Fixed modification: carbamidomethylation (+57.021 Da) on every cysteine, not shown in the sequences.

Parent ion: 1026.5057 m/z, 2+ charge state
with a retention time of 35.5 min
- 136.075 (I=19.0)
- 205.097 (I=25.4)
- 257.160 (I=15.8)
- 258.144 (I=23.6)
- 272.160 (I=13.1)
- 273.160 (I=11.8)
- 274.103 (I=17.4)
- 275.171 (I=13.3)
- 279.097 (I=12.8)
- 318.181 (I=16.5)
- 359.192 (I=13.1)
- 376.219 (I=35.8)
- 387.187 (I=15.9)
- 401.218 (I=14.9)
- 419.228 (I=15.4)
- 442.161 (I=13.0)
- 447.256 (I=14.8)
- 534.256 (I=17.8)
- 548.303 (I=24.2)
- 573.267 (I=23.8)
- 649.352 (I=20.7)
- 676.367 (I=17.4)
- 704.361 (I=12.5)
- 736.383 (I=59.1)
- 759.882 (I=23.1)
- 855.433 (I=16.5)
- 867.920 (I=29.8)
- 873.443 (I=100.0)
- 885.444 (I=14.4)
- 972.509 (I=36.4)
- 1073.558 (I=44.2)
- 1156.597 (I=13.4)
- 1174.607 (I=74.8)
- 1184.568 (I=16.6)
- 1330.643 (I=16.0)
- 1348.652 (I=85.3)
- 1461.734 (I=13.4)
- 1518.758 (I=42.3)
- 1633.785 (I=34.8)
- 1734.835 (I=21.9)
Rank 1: no confident match

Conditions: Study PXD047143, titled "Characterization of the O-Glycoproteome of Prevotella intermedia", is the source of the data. Species of origin: Prevotella intermedia ATCC 25611 = DSM 20706. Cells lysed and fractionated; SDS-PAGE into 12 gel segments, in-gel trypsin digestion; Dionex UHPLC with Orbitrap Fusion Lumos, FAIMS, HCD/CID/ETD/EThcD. Conditions of this sample: strain: ATCC 25611. For digestion, trypsin was used. For these measurements the instrument was Orbitrap Fusion Lumos.